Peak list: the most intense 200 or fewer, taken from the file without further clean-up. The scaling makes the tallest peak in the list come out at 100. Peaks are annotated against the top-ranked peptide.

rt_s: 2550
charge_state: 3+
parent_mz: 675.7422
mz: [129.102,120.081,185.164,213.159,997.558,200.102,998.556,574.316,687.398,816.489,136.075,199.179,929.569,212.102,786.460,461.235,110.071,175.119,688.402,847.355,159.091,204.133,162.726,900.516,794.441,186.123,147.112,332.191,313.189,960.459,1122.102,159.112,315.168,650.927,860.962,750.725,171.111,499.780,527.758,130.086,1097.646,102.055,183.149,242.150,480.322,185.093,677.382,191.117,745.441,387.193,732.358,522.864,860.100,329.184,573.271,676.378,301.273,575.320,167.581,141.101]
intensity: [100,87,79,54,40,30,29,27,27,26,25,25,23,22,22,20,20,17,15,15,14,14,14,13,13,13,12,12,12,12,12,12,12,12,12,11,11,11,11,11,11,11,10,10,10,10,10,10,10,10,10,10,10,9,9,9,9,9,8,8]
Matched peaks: y1 +K (147.112); y2 +G (204.133); y3 +Q (332.191); y4 +E (461.235); y5 +L (574.316); y6 +L (687.398); y7 +V (786.460); y8 +N (900.516); y9 +P (997.558); b2 +LV (213.159); b7 (816.489); b8 +I (929.569); y1-H2O (129.102); y1-NH3 (130.086); y2-H2O (186.123); y3-NH3 (315.168); a2 (185.164); imm(E) (102.055); imm(Y) (136.075); y5 isotope (575.320); y6 isotope (688.402); y9 isotope (998.556)
Peptide candidates: {"LVAQLYKIVPNVLLEQGK": "very high, 99%"}
Theoretical neutral mass: 2024.2034 Da; Precursor error: +0.7 ppm; Share of listed intensity explained: 52%; Neutral mass: 2024.205 Da; Residues whose order the peaks leave open: L1-V2, A3-K7

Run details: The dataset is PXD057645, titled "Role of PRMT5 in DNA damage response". Source species: Homo sapiens. For digestion, trypsin was used. Acquisition details: instrument Orbitrap Exploris 240, fragmentation HCD.